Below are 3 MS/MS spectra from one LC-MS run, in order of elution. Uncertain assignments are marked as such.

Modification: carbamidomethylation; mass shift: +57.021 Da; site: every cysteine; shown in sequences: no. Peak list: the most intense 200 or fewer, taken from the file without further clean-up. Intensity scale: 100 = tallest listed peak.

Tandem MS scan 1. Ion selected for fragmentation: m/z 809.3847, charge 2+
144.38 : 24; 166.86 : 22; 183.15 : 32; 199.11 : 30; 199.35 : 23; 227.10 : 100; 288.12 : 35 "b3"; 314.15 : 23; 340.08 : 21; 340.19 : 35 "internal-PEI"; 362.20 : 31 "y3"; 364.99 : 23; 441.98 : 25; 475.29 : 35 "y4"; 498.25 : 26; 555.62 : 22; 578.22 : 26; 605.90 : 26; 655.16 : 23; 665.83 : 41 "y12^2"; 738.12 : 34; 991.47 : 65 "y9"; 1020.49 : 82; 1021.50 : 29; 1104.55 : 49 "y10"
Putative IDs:
1. TGEPEINETGDISQK: 90%
Mods: none
Protein match: Single-stranded DNA-binding protein (SSBP1, A0A671XC38)
Location: 66-80

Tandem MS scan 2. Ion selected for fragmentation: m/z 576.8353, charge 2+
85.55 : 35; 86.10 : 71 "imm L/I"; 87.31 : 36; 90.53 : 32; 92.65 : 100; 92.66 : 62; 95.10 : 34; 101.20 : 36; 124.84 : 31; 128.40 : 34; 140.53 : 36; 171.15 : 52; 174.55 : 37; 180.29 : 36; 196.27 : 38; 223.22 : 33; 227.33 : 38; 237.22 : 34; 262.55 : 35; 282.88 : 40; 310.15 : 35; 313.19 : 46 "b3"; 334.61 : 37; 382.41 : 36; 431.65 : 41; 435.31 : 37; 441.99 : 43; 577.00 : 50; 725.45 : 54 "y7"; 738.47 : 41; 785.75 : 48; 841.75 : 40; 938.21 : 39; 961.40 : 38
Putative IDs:
1. ALQDPIASPLK: 60%

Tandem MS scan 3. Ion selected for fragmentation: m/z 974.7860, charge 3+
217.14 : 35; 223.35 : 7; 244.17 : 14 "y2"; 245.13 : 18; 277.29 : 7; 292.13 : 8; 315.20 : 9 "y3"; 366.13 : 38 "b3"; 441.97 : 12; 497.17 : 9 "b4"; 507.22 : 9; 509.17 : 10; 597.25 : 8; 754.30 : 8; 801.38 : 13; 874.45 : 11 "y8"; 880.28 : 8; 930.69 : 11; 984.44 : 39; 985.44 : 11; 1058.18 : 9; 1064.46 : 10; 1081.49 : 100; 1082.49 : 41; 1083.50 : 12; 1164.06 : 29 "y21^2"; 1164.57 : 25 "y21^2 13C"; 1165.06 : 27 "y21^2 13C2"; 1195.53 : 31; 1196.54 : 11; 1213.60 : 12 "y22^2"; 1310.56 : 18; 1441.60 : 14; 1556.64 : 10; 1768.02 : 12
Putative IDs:
1. SDYMVGSYGPRPAEYDFLTTVEEAPK: 90%
Mods: none
Protein match: Rho GDP-dissociation inhibitor 1 (ARHGDIA, A0A671TK89)
Location: 141-166

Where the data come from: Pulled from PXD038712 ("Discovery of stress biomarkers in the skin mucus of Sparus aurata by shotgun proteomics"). The biological material was derived from Sparus aurata. Sample conditions: material: skin mucus; treatment: hypoxia. Protease used: trypsin. MS/MS acquired on Q Exactive.